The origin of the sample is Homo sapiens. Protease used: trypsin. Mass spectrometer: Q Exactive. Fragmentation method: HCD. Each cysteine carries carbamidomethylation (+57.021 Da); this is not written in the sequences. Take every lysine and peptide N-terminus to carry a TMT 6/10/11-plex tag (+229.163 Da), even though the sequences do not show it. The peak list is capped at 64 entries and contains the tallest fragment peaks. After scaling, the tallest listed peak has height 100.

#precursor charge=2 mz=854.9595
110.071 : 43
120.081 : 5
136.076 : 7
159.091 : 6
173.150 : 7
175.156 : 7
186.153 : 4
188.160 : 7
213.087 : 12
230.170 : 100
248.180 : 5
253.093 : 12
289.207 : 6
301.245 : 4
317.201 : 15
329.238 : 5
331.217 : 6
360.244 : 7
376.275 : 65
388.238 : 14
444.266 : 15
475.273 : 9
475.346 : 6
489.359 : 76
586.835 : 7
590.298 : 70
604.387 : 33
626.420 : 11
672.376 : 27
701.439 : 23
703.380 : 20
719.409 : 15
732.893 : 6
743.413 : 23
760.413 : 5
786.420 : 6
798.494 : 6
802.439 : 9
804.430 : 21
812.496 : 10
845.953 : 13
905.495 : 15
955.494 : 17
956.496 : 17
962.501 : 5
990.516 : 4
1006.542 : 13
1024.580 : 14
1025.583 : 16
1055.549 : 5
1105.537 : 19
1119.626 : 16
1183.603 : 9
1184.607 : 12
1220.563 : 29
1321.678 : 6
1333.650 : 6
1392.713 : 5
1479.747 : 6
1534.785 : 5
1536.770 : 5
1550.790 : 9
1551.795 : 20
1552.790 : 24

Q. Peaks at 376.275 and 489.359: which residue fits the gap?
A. The interval measures 113.084 and matches leucine or isoleucine (L/I), residue mass 113.084.

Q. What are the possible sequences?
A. SASDLTWDN(deam)LK - firm, 99%

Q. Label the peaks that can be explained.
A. 376.275: y1, 489.359: y2, 604.387: y3, 719.409: y4, 905.495: y5, 1006.542: y6, 1119.626: y7, 1321.678: y9, 1392.713: y10, 317.201: b1, 388.238: b2, 475.273: b3, 590.298: b4, 703.380: b5, 804.430: b6, 990.516: b7, 1105.537: b8, 1220.563: b9, 1333.650: b10, 786.420: b6-18, 289.207: a1, 360.244: a2, 845.953: p-18^2, 159.091: immonium W, 230.170: cleaved tag

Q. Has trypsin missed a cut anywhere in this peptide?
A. The peptide contains none.